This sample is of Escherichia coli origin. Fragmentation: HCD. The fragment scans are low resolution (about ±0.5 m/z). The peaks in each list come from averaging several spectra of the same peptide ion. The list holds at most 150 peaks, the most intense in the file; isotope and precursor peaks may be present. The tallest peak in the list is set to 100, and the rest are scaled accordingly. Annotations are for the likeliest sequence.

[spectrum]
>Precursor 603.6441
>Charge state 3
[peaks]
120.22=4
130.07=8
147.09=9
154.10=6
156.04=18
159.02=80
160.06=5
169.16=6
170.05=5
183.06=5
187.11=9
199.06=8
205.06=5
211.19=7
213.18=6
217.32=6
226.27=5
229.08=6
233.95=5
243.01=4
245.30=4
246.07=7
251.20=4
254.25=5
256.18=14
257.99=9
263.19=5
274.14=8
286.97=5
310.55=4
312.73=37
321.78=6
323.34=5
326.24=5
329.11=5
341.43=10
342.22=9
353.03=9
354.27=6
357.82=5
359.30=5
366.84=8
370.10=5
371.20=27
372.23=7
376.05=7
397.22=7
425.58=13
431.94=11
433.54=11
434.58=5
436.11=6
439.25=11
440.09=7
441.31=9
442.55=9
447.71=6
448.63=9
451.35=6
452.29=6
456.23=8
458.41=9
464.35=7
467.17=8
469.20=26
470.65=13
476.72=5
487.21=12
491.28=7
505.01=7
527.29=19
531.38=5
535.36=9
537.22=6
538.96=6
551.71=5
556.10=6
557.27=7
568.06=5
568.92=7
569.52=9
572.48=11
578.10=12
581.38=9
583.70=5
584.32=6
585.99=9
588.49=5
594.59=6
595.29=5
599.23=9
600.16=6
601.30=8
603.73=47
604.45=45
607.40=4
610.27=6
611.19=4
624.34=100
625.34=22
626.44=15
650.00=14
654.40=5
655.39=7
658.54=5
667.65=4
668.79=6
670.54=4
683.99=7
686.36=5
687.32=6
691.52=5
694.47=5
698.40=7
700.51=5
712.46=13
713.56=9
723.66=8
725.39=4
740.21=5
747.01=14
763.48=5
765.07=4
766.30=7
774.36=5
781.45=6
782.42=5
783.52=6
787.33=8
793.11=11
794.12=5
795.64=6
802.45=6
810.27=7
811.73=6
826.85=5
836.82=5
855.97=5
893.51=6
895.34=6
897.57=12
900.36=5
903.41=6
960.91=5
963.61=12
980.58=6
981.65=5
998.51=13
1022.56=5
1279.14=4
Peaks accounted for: 156.04 = y1, 527.29 = y6, 624.34 = y7, 312.73 = y7^2+, 897.57 = y9, 998.51 = y10, 599.23 = b5, 712.46 = b6, 581.38 = b5-18, 371.20 = y4 or b3, 159.02 = immonium W, 625.34 = y7 iso1
Best match: QEIIDIVTSWPGVSGAH (99%)
PTMs: none | Molecular formula: C81H125N21O26 | Calculated mass: 1807.9105 Da | Explained intensity: 26% | Bonds covered: 7 of 16 | Source protein: Cation-efflux pump FieF (fieF, P69380) | Position in protein: 216-232 | Order taken from the database: Q1-D5, S9-W10, G12-A16